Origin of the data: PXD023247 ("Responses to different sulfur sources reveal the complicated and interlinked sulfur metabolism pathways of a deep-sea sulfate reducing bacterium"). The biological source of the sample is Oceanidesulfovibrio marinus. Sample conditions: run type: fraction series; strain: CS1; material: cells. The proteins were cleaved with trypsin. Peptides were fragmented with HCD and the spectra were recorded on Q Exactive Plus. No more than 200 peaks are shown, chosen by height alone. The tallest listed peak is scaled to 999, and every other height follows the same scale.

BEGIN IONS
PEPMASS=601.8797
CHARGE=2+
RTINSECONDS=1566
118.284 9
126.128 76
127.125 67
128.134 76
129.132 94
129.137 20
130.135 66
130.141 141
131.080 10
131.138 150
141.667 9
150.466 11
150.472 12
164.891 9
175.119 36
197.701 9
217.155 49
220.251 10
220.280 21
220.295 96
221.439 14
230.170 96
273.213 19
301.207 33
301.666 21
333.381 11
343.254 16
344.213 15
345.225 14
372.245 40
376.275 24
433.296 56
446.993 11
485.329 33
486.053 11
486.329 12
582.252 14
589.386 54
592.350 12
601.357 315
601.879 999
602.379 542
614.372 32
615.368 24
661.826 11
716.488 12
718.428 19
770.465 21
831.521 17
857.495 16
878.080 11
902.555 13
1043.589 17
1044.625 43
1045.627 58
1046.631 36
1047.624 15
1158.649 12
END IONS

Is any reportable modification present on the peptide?
Yes, record a TMT 6/10/11-plex tag on the N-terminus and a TMT 6/10/11-plex tag on K8.

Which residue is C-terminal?
K (lysine).

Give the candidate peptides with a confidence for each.
[TMT6plex]-AALEGVGK[TMT6plex] (confident)

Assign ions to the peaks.
126.13 reporter, 127.13 reporter, 128.13 reporter, 129.13 reporter, 129.14 reporter, 130.14 reporter, 130.14 reporter, 131.14 reporter, 230.17 whole tag, 273.21 a1+, 301.21 b1+, 372.25 b2+, 376.28 y1+, 433.30 y2+, 485.33 b3+, 486.33 b3+ isotope, 589.39 y4+, 601.88 prec++, 602.38 prec++ isotope, 614.37 b4+, 718.43 y5+, 770.47 b6+, 831.52 y6+, 902.56 y7+

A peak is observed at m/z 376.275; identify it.
Peak at m/z 376.275, assigned y1+: the last residue (K), charge 1+.